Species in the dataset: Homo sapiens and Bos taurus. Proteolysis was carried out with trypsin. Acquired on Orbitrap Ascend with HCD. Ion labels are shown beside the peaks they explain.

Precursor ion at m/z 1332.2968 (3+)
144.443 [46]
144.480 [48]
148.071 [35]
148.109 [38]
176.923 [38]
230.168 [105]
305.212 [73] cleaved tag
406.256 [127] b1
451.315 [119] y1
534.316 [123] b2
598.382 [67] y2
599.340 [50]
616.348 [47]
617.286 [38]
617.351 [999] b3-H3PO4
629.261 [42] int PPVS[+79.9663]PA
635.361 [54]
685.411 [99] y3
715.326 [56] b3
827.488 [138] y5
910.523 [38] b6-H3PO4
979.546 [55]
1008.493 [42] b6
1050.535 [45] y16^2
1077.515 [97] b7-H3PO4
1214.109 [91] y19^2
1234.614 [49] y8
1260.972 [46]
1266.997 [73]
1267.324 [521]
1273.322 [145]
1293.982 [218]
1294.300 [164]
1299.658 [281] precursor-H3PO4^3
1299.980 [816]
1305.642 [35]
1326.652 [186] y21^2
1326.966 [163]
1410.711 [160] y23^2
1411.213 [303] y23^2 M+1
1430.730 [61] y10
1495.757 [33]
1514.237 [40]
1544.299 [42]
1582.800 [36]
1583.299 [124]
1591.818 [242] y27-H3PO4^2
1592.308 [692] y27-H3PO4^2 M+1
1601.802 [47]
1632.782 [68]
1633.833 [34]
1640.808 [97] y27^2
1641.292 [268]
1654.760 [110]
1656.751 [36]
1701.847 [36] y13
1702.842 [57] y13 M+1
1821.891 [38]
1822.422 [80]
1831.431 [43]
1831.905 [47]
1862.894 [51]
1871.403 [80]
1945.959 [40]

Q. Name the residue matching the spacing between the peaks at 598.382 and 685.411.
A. It works out to 87.029, which fits serine (S) (residue mass 87.032).

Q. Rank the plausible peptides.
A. [+304.2071]-TQT[+79.9663]PPVS[+79.9663]PAPQPTEERLPSSPVYEDAASFK[+304.2071]
Confidence: 99%

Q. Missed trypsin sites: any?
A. Missed sites: 1, after R16.

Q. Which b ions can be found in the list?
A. b1, b2, b3 and b6.